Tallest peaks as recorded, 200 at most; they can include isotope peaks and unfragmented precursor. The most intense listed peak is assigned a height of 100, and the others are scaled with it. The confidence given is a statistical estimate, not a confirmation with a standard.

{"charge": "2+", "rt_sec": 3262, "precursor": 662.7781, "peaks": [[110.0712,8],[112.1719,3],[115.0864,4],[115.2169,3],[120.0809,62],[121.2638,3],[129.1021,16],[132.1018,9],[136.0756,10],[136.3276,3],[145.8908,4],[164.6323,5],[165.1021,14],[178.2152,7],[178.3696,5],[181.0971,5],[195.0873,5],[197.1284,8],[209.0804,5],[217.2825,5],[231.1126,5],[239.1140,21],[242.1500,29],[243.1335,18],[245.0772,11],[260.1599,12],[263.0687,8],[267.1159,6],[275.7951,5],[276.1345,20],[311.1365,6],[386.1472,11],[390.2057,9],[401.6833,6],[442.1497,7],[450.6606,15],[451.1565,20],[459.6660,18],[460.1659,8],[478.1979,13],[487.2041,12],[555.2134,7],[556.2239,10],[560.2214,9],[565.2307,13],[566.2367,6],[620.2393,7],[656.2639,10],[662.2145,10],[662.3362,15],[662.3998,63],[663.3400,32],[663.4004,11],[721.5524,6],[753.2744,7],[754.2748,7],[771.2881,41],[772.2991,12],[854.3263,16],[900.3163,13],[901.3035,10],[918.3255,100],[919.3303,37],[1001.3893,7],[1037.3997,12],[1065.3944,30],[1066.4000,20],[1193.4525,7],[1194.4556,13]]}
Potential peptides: {"THDSNTDM[+15.9949]FQI": 0.99}
Chemical formula: C54H81N15O22S
Calculated mass: 1323.5401 Da
Precursor error: +1.1 ppm
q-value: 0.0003
From protein: E3 ubiquitin-protein ligase pellino homolog 1 (PELI1, Q96FA3)
Organism: Homo sapiens
Neutral mass: 1323.542 Da
Stretches of unproven order: T1-H2, D3-N5
Ions assigned: y1 (132.10), y2 (260.16), b2 (239.11), b5 (555.21), b6 (656.26), b7 (771.29), b7^2 (386.15), b8 (918.33), b8^2 (459.67), b9 (1065.39), b10 (1193.45), y2-H2O (242.15), y2-NH3 (243.13), y3-NH3 (390.21), b7-H2O (753.27), b8-CH4SO (854.33), b8-H2O (900.32), b8-NH3 (901.30), b8-H2O^2 (450.66), b8-NH3^2 (451.16), b9-CH4SO (1001.39), a9 (1037.40), internal DM[+15.9949] (263.07), internal FQ (276.13), immonium H (110.07), immonium F (120.08), b8^2 13C (460.17), b8 13C (919.33), b9 13C (1066.40)

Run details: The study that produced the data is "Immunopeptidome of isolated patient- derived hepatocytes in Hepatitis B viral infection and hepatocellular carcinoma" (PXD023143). The sample comes from Homo sapiens. Which protease was used? None; the peptides were measured undigested. The spectra come from Orbitrap Fusion Lumos, and fragmentation was by HCD.